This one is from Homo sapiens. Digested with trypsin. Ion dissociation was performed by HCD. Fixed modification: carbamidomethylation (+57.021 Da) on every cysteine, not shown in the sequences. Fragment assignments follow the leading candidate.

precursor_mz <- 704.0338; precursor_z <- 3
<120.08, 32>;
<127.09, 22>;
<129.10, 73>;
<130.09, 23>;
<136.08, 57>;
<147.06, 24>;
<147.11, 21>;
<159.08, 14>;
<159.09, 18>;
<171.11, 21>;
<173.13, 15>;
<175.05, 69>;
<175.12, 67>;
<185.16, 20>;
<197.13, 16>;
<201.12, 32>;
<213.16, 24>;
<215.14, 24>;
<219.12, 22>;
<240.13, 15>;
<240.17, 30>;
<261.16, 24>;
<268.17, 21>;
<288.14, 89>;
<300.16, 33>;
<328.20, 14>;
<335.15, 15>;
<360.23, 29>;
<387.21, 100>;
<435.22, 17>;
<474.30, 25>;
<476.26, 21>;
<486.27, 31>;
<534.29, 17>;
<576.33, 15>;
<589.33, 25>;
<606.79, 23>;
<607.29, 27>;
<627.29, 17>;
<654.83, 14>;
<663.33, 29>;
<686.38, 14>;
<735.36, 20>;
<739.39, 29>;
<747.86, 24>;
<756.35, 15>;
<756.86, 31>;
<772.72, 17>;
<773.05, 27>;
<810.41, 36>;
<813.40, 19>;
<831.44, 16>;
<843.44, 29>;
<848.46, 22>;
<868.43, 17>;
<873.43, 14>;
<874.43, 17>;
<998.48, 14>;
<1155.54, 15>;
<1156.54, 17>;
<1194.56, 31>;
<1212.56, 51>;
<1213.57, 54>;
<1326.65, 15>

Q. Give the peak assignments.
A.
- y1, 175.12
- y2, 335.15
- y4, 576.33
- y5, 739.39
- y6, 868.43
- y9, 1155.54
- y10, 1212.56
- y10 2+, 606.79
- y11 2+, 663.33
- y13 2+, 756.35
- b1, 175.05
- b2, 288.14
- b3, 387.21
- b4, 486.27
- y10-H2O, 1194.56
- a1, 147.06
- int(GT), 159.08
- int(LG), 171.11
- int(IV-CO), 185.16
- int(IV), 213.16
- int(LGE), 300.16
- immonium Y, 136.08
- y10 2+ M+1, 607.29
- y9 M+1, 1156.54
- y10 M+1, 1213.57

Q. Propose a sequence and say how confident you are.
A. [Carbamyl]-MIVVLGEIGGTEEYKICR, 90%

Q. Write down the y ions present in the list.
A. y1, y2, y4, y5, y6, y9, y10, y11 and y13.

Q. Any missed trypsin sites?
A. The count is 1, after K15.

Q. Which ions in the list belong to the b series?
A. b1, b2, b3 and b4.